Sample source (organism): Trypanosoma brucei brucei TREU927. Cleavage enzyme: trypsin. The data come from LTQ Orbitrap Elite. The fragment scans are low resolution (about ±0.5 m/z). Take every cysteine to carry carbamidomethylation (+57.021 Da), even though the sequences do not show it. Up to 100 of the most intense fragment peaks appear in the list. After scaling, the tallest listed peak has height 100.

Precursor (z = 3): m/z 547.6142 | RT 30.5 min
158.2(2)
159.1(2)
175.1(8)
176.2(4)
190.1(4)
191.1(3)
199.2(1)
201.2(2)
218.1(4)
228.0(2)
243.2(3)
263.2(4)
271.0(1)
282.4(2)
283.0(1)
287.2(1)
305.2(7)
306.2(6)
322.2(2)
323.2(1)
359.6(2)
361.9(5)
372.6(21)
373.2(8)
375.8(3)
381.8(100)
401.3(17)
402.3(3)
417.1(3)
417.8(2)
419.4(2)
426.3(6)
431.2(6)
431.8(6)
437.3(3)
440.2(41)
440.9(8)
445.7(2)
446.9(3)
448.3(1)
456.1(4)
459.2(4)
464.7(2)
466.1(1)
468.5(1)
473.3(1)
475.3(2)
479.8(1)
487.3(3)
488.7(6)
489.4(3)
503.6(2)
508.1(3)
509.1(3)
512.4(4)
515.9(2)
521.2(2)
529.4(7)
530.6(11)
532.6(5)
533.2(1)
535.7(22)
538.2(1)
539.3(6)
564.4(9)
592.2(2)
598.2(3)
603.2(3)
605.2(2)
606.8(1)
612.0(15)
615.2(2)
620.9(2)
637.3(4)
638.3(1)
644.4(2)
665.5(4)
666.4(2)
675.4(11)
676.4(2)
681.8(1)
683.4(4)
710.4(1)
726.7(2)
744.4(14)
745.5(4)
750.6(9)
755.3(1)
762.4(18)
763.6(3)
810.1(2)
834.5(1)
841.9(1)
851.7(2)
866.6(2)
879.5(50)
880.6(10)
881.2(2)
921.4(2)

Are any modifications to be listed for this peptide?
No reportable modification.

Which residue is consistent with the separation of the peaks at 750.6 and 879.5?
The spacing comes out at 128.9. That corresponds to glutamate (E), residue mass 129.0.

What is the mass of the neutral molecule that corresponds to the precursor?
Applying (m/z − 1.00728) × 3 yields 1639.821 Da.

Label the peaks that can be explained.
y6^2 381.8, b8 879.5, b8^2 440.2, y6 762.4, y3 401.3, b11-H2O^2 612.0, y6-H2O 744.4, b10-H2O^2 530.6, b8 isotope 880.6, y4 564.4, b7 750.6, y1 175.1, b10^2 539.3, b6 637.3, y5 665.5, y3 isotope 402.3, y6 isotope 763.6, b7^2 375.8, b11^2 620.9, y5 isotope 666.4, b6 isotope 638.3

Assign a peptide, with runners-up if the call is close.
1) TGVHIELEPTYPER	firm